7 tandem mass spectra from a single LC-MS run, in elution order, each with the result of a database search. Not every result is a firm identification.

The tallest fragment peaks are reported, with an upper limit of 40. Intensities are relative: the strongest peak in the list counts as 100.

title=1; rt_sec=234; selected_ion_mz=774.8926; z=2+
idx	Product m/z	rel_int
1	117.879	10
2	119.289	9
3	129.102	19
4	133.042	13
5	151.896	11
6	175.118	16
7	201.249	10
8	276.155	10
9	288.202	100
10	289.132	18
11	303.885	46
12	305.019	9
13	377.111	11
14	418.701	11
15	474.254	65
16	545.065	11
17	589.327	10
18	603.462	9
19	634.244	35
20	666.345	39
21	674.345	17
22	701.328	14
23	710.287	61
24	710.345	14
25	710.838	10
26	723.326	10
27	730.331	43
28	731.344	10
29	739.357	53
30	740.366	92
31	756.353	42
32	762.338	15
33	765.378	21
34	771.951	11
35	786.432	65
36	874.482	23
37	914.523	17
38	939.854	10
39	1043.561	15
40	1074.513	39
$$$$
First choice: SEC[Carbamidomethyl]KEKPSKPTEK with an M+1 precursor [99%]
Chemical formula: C64H110N18O24S
Share of listed intensity explained: 36%
Bond coverage: 8 of 12
From protein: Calpastatin (CAST, P20810)
Species: Homo sapiens
Residues the ladder does not order: S1-E2, P7-K9, P10-T11
What each peak is: 129.102 is y1-H2O, 133.042 is Imm-C(cam), 276.155 is y2, 377.111 is b3, 474.254 is y4, 634.244 is b5, 666.345 is y11(2+), 701.328 is b12(2+), 762.338 is b6, 765.378 is prec-H2O(2+), 786.432 is y7, 914.523 is y8, 1043.561 is y9, 1074.513 is b9

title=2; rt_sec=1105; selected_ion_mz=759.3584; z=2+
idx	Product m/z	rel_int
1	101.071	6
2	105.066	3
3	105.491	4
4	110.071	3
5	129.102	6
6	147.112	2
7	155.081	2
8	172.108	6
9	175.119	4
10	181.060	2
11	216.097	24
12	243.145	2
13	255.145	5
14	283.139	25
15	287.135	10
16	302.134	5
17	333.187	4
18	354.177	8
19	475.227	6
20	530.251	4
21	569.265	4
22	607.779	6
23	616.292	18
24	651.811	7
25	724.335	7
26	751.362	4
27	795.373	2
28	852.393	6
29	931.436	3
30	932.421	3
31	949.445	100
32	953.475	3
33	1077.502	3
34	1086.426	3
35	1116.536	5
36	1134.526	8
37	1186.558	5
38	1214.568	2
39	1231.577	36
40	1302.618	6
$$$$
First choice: SQAPGQPGASQW[Trp->Kynurenin]GSR [85%]
Chemical formula: C62H96N22O23
Share of listed intensity explained: 82%
Bond coverage: 9 of 14
From protein: DAZ-associated protein 1 (DAZAP1, Q96EP5)
Species: Homo sapiens
Residues the ladder does not order: S1-Q2, S10-S14
What each peak is: 101.071 is Imm-Q, 155.081 is internal PG, 175.119 is y1, 216.097 is b2, 283.139 is internal PGQ, 287.135 is b3, 354.177 is internal QAPG, 475.227 is y9(2+), 530.251 is y10-H2O(2+), 569.265 is b6, 607.779 is y12-NH3(2+), 616.292 is y12(2+), 651.811 is y13(2+), 724.335 is y6, 795.373 is y7, 852.393 is y8, 931.436 is y9-H2O, 932.421 is y9-NH3, 949.445 is y9, 1077.502 is y10, 1134.526 is y11, 1231.577 is y12, 1302.618 is y13

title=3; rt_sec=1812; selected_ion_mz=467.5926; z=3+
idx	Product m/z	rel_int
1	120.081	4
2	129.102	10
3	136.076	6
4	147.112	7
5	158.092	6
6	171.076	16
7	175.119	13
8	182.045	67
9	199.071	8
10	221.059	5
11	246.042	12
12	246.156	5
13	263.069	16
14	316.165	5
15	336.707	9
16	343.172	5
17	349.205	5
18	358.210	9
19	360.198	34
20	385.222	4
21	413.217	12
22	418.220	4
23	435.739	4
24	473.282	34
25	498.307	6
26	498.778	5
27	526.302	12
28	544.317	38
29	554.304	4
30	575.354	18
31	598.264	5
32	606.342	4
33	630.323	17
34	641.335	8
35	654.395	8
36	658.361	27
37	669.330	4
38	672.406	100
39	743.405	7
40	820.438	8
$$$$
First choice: KKD[Dehydrated]FELNALNAR [60%]; or KKDFE[Dehydrated]LNALNAR [15%]
What each peak is for the leading candidate: 120.081 is Imm-F, 129.102 is b2(2+), 158.092 is y1-NH3, 175.119 is y1, 246.156 is y2, 343.172 is y3-NH3, 360.198 is y3, 473.282 is y4, 544.317 is y5, 630.323 is b5, 641.335 is y6-NH3, 658.361 is y6, 743.405 is b6

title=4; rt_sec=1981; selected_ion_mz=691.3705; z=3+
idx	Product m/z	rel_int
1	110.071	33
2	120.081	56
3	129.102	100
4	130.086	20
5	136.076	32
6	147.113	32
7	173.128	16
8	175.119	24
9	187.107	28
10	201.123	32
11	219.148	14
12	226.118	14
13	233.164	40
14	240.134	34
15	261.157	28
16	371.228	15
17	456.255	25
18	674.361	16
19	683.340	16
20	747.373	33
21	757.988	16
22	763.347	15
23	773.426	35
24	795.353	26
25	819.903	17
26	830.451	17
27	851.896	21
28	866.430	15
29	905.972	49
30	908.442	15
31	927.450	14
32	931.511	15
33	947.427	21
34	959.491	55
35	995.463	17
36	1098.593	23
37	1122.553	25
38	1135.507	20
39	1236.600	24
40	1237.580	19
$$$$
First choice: FIINDREVSDSEIHRIK with an M+1 precursor [55%]
What each peak is: 110.071 is Imm-H, 120.081 is Imm-F, 129.102 is y1-H2O, 130.086 is y1-NH3, 147.113 is y1, 233.164 is a2, 261.157 is b2, 819.903 is b14-NH3(2+), 905.972 is y15(2+)

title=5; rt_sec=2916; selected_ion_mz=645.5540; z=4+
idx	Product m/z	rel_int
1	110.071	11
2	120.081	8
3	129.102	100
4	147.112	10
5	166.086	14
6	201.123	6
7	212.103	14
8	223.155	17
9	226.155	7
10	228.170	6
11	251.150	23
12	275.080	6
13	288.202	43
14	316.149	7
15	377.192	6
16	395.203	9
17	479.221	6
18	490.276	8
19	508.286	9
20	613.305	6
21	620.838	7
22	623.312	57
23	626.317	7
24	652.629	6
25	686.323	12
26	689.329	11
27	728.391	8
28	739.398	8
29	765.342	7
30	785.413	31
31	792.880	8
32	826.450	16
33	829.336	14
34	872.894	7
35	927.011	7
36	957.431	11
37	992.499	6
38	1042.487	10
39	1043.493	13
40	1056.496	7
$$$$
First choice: HIGSIDPNC[Carbamidomethyl]NVSEVVKDAYDM[Oxidation]AK with an M+1 precursor [99%]
Chemical formula: C108H172N30O39S2
Share of listed intensity explained: 61%
Bond coverage: 11 of 22
From protein: [Pyruvate dehydrogenase (acetyl-transferring)] kinase isozyme 2, mitochondrial (PDK2, Q15119)
Species: Homo sapiens
Residues the ladder does not order: H1-I2, G3-S4, P7-N8, N10-V11, S12-V14, D17-A22
What each peak is: 110.071 is Imm-H, 129.102 is y1-H2O, 147.112 is y1, 201.123 is y2-NH3, 223.155 is a2, 251.150 is b2, 316.149 is internal SID, 377.192 is b4-H2O, 395.203 is b4, 479.221 is y8(2+), 490.276 is b5-H2O, 508.286 is b5, 623.312 is b6, 652.629 is y17(3+), 686.323 is y12(2+), 765.342 is y7-CH4SO, 792.880 is y14(2+), 829.336 is y7, 872.894 is y15(2+), 957.431 is y8, 992.499 is y9-CH4SO, 1056.496 is y9

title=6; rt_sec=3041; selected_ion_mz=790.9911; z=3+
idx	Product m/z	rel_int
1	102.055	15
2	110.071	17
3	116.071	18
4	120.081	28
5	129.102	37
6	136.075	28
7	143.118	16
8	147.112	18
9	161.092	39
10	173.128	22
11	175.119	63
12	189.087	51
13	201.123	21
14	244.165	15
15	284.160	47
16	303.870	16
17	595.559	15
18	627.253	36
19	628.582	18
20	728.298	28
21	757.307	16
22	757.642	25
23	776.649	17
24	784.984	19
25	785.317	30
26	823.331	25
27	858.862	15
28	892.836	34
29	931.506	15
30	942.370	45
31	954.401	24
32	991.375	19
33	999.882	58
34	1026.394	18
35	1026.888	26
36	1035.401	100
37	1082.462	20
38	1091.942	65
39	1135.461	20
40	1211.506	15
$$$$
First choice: TSLADVC[Carbamidomethyl]FVEEQNNVYC[Carbamidomethyl]ER + a calcium ion in place of two protons (+37.947 Da) (site open) [90%]
From protein: LIM domain-binding protein 3 (LDB3, O75112)
Species: Homo sapiens
What each peak is: 102.055 is Imm-E, 120.081 is Imm-F, 136.075 is Imm-Y, 161.092 is a2, 173.128 is internal SL-CO, 175.119 is y1, 189.087 is b2, 201.123 is internal SL, 284.160 is b3-H2O, 627.253 is y4, 728.298 is y17(3+), 757.307 is y18(3+), 757.642 is y18(3+)+i, 784.984 is prec-H2O(3+), 785.317 is prec-NH3(3+), 823.331 is y6-NH3, 892.836 is y13(2+), 942.370 is y14(2+), 954.401 is y7, 991.375 is y15-NH3(2+), 999.882 is y15(2+), 1026.394 is y16-H2O(2+), 1026.888 is y16-NH3(2+), 1035.401 is y16(2+), 1082.462 is y8, 1091.942 is y17(2+), 1135.461 is y18(2+), 1211.506 is y9

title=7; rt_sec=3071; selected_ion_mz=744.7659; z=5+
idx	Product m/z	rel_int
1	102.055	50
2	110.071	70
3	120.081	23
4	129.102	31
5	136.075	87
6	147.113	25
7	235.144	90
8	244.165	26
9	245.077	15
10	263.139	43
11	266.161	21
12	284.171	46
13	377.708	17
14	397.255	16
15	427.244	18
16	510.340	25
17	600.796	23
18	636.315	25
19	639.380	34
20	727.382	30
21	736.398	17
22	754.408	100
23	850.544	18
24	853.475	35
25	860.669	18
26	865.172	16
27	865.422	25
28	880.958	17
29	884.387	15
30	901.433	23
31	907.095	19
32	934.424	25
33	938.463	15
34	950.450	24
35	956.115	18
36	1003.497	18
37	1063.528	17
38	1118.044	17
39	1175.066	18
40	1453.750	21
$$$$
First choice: VYEDETKVVHAVDGTAEN[Deamidated]GIHPLSSSEVDELIHK with an M+1 precursor [90%]
Chemical formula: C161H252N42O59
Share of listed intensity explained: 76%
Bond coverage: 14 of 33
From protein: Paralemmin-1 (PALM, O75781)
Species: Homo sapiens
Residues the ladder does not order: V1-Y2, E3-V9, D13-N18, G19-H21, P22-E27
What each peak is: 102.055 is Imm-E, 110.071 is Imm-H, 129.102 is y1-H2O, 136.075 is Imm-Y, 147.113 is y1, 235.144 is a2, 245.077 is internal ED, 263.139 is b2, 266.161 is y2-H2O, 284.171 is y2, 377.708 is y6(2+), 397.255 is y3, 427.244 is y7(2+), 510.340 is y4, 600.796 is b10(2+), 636.315 is b11(2+), 639.380 is y5, 727.382 is y13(2+), 736.398 is y6-H2O, 754.408 is y6, 853.475 is y7, 880.958 is y16(2+), 956.115 is b27(3+), 1063.528 is b9, 1175.066 is y22(2+), 1453.750 is y13

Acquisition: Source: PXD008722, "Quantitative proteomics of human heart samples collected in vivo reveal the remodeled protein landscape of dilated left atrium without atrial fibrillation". The sample derives from Homo sapiens. Recorded for this sample: material: right atrium biopsy; clinical group: mitral valve regurgitation; fraction: 2. The digesting enzyme was trypsin. MS2 spectra: HCD, acquired on Q Exactive.